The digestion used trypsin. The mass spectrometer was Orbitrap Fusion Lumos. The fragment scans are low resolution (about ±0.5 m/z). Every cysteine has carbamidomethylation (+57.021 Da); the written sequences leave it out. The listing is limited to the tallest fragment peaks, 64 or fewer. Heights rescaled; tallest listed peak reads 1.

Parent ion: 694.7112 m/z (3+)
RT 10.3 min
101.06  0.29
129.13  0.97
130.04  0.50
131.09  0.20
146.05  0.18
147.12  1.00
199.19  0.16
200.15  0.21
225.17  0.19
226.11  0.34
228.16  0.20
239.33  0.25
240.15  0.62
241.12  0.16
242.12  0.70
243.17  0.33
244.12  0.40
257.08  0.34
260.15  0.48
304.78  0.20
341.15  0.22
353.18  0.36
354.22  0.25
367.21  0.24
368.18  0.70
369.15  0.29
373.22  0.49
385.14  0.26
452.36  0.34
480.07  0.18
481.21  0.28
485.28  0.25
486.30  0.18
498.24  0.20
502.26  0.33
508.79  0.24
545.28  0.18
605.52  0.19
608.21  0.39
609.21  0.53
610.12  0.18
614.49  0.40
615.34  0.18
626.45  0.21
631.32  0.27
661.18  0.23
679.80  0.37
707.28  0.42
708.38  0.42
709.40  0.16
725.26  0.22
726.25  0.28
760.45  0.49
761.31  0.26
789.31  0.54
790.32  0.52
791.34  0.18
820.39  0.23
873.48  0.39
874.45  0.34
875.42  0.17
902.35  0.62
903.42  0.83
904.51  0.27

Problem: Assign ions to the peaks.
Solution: a_1 (101.06); y_1 (147.12); y_2-H2O (242.12); b_2 (257.08); y_2 (260.15); b_3-NH3 (368.18); y_9³⁺ (373.22); b_3 (385.14); b_4-NH3 (481.21); y_4-NH3 (485.28); b_4 (498.24); y_4 (502.26); b_10²⁺ (605.52); b_5 (626.45); y_5 (631.32); y_11²⁺ (679.80); b_6 (725.26); b_12²⁺ (726.25); y_6 (760.45); y_6 isotope (761.31); b_7-H2O (820.39); y_7 (873.48)

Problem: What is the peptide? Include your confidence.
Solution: QQQLQVLQNEIEENKLK [almost certain, 99%]